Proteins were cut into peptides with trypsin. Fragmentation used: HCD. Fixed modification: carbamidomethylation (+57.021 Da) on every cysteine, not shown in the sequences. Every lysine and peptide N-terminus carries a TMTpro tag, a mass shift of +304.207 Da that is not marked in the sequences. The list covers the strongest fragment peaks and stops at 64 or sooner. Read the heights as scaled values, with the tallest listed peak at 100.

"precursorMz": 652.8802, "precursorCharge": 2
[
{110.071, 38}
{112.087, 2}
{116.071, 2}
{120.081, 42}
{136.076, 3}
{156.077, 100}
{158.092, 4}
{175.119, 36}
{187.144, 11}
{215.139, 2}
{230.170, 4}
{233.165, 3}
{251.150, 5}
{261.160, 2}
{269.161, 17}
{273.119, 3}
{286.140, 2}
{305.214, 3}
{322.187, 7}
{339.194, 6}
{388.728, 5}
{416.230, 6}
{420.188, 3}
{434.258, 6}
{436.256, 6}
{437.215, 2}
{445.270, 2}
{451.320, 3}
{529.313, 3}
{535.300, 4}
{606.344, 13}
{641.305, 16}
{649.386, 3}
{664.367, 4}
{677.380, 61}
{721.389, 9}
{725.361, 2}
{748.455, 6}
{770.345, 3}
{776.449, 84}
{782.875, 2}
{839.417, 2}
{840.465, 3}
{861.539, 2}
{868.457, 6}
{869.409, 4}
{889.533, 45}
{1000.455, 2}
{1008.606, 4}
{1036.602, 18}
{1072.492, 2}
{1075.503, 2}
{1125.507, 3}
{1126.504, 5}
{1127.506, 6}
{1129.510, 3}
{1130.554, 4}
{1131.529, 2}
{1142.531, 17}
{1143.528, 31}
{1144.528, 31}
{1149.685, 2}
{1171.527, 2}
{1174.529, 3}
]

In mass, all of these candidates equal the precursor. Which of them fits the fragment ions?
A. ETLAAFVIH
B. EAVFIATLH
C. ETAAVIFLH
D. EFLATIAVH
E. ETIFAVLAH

Candidate C. Match counts for b and y ions: 7 for A, 6 for B, 13 for C, 4 for D and 5 for E.

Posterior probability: 99%
Interpreted peaks:
m/z 110.07: immonium H
m/z 120.08: immonium F
m/z 156.08: y1
m/z 233.17: int. IF-CO
m/z 251.15: y2-H2O
m/z 261.16: int. IF
m/z 269.16: y2
m/z 305.21: tag ion
m/z 416.23: y3
m/z 434.26: b1
m/z 436.26: y8^2+
m/z 529.31: y4
m/z 535.30: b2
m/z 606.34: b3
m/z 649.39: a4
m/z 677.38: b4
m/z 748.46: a5
m/z 776.45: b5
m/z 861.54: a6
m/z 889.53: b6
m/z 1008.61: a7
m/z 1036.60: b7
m/z 1149.69: b8